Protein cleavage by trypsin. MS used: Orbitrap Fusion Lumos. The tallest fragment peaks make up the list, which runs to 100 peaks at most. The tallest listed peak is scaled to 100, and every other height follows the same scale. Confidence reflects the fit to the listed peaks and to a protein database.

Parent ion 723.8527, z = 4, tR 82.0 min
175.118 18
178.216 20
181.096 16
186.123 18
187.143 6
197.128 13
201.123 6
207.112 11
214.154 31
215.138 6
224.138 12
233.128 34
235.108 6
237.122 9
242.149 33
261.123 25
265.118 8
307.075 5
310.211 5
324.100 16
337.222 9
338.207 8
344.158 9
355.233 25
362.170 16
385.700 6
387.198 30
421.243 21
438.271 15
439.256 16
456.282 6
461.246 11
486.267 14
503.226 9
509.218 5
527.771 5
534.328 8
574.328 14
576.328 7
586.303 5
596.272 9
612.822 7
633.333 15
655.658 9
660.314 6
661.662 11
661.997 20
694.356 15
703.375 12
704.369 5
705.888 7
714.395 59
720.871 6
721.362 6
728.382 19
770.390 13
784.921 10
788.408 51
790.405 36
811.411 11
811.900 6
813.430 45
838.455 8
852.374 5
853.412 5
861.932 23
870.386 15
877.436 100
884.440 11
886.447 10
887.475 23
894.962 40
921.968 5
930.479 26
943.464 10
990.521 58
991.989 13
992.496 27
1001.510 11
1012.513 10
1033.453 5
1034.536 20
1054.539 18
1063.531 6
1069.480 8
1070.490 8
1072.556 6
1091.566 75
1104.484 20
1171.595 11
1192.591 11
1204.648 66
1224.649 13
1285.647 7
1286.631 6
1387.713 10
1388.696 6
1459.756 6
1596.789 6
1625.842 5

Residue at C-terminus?
Residue: lysine (K).

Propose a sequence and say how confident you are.
YC(cam)GKPYTYAYGLGLNHFVPDRLC(cam)K
P(correct): 0.99

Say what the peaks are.
324.100 = b2 | 344.158 = int PYT-H2O | 362.170 = int PYT | 385.700 = y6-H2O(2+) | 509.218 = b4 | 576.328 = y4 | 586.303 = y9(2+) | 596.272 = int PYTYA | 728.382 = y12(2+) | 770.390 = y6-H2O | 784.921 = y13(2+) | 788.408 = y6 | 813.430 = y14(2+) | 852.374 = b7-H2O | 870.386 = b7 | 886.447 = y15-NH3(2+) | 887.475 = y7 | 894.962 = y15(2+) | 921.968 = y16-NH3(2+) | 930.479 = y16(2+) | 1033.453 = b8 | 1034.536 = y8 | 1104.484 = b9 | 1171.595 = y9 | 1192.591 = y20(2+) | 1285.647 = y10 | 1625.842 = y14
Likely co-fragmented peptide: QLLTLSSELSQAR (2+, m/z 723.40): 175.118 = y1 | 242.149 = b2 | 355.233 = b3 | 456.282 = b4 | 461.246 = y4 | 574.328 = y5 | 703.375 = y6 | 790.405 = y7 | 877.436 = y8 | 990.521 = y9 | 1091.566 = y10 | 1204.648 = y11